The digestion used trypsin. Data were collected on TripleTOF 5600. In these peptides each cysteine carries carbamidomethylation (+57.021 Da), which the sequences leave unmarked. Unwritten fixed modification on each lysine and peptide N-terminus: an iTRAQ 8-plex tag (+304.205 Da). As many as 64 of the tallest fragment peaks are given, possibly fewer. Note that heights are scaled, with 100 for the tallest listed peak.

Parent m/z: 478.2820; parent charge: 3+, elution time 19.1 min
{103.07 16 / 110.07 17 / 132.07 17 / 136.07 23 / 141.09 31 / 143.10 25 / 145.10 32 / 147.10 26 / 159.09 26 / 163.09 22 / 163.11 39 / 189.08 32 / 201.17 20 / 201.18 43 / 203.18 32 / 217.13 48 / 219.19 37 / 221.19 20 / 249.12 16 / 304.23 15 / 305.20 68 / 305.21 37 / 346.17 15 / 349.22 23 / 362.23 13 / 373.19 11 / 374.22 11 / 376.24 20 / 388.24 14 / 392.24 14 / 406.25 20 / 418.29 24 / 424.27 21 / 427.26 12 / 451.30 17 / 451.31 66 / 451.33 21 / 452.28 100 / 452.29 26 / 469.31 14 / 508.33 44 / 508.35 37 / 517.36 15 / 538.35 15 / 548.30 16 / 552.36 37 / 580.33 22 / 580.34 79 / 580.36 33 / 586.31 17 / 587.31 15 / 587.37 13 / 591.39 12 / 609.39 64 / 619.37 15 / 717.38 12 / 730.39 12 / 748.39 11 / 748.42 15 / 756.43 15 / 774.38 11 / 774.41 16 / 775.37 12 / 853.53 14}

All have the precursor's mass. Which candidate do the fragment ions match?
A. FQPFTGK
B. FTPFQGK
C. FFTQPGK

A, that is, FQPFTGK.

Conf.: fairly confident, 95%
Peak labels: 451.31 (y1), 508.33 (y2), 609.39 (y3), 305.20 (y3(2+)), 427.26 (y5(2+)), 452.28 (b1), 580.34 (b2), 424.27 (a1), 552.36 (a2), 305.21 (tag ion)